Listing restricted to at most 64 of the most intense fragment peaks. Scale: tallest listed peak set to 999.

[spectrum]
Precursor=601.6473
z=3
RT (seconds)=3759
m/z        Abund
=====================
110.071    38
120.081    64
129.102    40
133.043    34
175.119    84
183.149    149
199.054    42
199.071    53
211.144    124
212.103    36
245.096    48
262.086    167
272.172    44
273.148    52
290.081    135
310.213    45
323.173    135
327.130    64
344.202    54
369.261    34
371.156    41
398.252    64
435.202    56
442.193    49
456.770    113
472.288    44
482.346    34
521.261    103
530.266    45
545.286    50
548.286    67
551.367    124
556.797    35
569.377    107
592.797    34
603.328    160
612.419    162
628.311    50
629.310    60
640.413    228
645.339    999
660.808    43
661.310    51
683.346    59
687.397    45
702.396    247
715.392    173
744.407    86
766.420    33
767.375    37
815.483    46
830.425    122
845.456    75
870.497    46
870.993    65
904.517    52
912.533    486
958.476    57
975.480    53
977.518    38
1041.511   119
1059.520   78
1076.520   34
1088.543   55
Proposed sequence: RIQM(ox)GIDQTVPLMER
Confidence: high
Calculated mass: 1801.9179 Da | Bonds covered: 11 of 14 | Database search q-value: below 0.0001 | Protein's organism: Mus musculus | Measured neutral mass: 1801.920 Da | Order not shown by the fragments: R1-I2, G5-I6, M13-E14
What each peak is:
175.119	y1
435.202	y3
548.286	y4
645.339	y5
323.173	y5++
744.407	y6
845.456	y7
1088.543	y9
767.375	y13++
398.252	b3
545.286	b4
273.148	b4++
715.392	b6
830.425	b7
958.476	b8
1059.520	b9
530.266	b9++
628.311	y5-NH3
592.797	y10-NH3++
766.420	b7-CH4SO
1041.511	b9-H2O
521.261	b9-H2O++
687.397	a6
183.149	internal PL-CO
211.144	internal PL
310.213	internal VPL

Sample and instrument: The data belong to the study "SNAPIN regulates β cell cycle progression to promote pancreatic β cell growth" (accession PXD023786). Sample species: Mus musculus. Experimental condition: strain: Min6; material: pancreatic beta cell line cells; treatment: anti-Flag pull-down; extract: Flag immunoprecipitation eluate. The digesting enzyme was trypsin. Fragmentation was carried out by HCD, with Orbitrap Fusion Lumos as the instrument.